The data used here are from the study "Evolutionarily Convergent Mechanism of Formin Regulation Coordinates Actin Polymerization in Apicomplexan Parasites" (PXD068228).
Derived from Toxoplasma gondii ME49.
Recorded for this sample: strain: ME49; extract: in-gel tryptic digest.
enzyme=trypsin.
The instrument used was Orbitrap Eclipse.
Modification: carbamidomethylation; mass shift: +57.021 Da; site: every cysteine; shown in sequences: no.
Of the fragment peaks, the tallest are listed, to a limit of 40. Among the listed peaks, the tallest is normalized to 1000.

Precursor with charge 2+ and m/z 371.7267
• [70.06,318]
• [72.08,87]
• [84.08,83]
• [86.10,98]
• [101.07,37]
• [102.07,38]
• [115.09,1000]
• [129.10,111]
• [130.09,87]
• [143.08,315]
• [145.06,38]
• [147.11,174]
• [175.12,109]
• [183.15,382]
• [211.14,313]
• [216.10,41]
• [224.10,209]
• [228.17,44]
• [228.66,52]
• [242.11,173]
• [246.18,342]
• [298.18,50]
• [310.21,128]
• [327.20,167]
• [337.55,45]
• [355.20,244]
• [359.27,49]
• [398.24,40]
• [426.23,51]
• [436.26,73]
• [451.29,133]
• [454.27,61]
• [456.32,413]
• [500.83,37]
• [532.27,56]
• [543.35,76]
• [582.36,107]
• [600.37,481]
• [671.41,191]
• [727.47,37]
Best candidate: AAGSPIVK - near certain
Elemental formula: C33H59N9O10; Calculated mass: 741.4385 Da; Error: +0.5 ppm; Explained intensity: 89%; Bond coverage: 7 of 7; Observed mass: 741.439 Da; Stretches of unproven order: none
Annotated peaks: immonium P 70.06, immonium V 72.08, immonium K-NH3 84.08, immonium L/I 86.10, a2 115.09, y1-H2O 129.10, y1-NH3 130.09, b2 143.08, GS internal 145.06, y1 147.11, PI-CO internal 183.15, PI internal 211.14, AGS internal 216.10, GSP-H2O internal 224.10, y2-H2O 228.17, y4++ 228.66, GSP internal 242.11, y2 246.18, SPI internal 298.18, PIV internal 310.21, y7-H2O++ 327.20, GSPI internal 355.20, y3 359.27, y4 456.32, y5 543.35, y6-H2O 582.36, y6 600.37, y7 671.41